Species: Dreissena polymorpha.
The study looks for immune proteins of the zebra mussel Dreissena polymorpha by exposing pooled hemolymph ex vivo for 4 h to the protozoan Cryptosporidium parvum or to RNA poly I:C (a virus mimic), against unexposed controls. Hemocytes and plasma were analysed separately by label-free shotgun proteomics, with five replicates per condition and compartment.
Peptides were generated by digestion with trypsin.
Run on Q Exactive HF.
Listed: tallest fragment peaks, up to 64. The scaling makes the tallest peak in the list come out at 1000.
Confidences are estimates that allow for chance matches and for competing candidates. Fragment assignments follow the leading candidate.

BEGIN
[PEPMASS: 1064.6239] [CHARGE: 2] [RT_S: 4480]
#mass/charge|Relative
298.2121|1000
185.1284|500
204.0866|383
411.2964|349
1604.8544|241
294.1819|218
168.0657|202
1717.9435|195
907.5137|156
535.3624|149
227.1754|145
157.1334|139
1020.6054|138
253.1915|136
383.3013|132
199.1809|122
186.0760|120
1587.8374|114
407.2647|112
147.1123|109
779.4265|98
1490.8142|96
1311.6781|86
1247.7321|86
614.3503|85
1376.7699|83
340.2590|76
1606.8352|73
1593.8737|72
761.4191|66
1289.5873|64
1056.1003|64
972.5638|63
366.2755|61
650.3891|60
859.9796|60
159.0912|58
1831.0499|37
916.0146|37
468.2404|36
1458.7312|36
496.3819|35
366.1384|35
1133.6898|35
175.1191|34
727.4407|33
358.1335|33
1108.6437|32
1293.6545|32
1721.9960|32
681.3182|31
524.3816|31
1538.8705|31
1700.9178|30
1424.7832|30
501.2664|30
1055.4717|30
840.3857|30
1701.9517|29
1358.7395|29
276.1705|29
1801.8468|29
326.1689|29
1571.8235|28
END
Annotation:
147.1123	y1
294.1819	y2
407.2647	y3
535.3624	y4
650.3891	y5
779.4265	y6
907.5137	y7
1020.6054	y8
1133.6898	y9
1247.7321	y10
1376.7699	y11
1490.8142	y12
1604.8544	y13
1717.9435	y14
1831.0499	y15
916.0146	y15++
972.5638	y16++
185.1284	b2
298.2121	b3
411.2964	b4
524.3816	b5
1108.6437	b10
1593.8737	b14
1721.9960	b15
276.1705	y2-H2O
761.4191	y6-H2O
1587.8374	y13-NH3
1700.9178	y14-NH3
157.1334	a2
383.3013	a4
496.3819	a5
1056.1003	p-NH3++
199.1809	internal LL-CO
227.1754	internal LL
340.2590	internal LLL
358.1335	internal NNE
501.2664	internal KEDK
Best match: ALLLLNNENILKEDKIFK
Est. probability: 0.99
Molecular formula: C98H166N24O28 | Monoisotopic mass: 2127.2303 Da | Precursor mass error: +1.4 ppm | Intensity explained: 73% | Backbone bonds with an ion: 16 of 17 | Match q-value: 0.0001 | Species: Dreissena polymorpha | Neutral mass: 2127.233 Da | Residues the ladder does not order: A1-L2